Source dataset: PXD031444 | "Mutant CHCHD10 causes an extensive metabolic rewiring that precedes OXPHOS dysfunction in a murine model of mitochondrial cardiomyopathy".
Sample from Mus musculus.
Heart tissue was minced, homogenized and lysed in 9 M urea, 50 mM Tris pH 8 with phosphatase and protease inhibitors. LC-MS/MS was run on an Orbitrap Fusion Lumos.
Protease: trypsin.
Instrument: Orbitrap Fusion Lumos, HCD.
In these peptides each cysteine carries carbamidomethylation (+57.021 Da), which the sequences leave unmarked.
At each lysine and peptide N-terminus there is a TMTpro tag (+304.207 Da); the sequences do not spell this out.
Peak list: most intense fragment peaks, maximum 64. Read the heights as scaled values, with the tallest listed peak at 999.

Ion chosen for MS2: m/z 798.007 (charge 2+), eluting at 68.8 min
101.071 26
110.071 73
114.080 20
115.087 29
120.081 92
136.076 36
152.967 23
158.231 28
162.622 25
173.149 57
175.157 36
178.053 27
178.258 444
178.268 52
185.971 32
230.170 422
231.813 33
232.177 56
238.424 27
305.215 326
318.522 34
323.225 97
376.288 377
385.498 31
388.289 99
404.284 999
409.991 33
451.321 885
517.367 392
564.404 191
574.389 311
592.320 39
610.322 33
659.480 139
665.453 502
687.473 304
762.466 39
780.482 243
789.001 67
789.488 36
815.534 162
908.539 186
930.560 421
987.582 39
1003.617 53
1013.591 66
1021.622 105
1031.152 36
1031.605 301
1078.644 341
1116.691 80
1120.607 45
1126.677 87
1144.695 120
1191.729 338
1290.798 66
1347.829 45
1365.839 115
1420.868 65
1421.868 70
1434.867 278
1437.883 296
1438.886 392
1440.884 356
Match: VLGLQDTIK - high
Elemental formula: C60[13C]14H129N13[15N]4O20
Monoisotopic mass: 1593.9951 Da
Explained intensity: 66%
Backbone bonds with an ion: 8 of 8
Source protein: Paralemmin-1 (Palm, Q9Z0P4)
Neutral mass: 1593.999 Da
Order not fixed by the main ion series: none
Fragment matches:
mz,ion
101.07,immonium Q
305.22,cleaved tag
376.29,a1
404.28,b1
451.32,y1
517.37,b2
564.40,y2
574.39,b3
659.48,a4
665.45,y3
687.47,b4
762.47,y4-H2O
780.48,y4
789.00,parent-H2O(2+)
789.49,parent-NH3(2+)
815.53,b5
908.54,y5
930.56,b6
1003.62,y6-H2O
1013.59,b7-H2O
1021.62,y6
1031.61,b7
1078.64,y7
1116.69,a8
1126.68,b8-H2O
1144.70,b8
1191.73,y8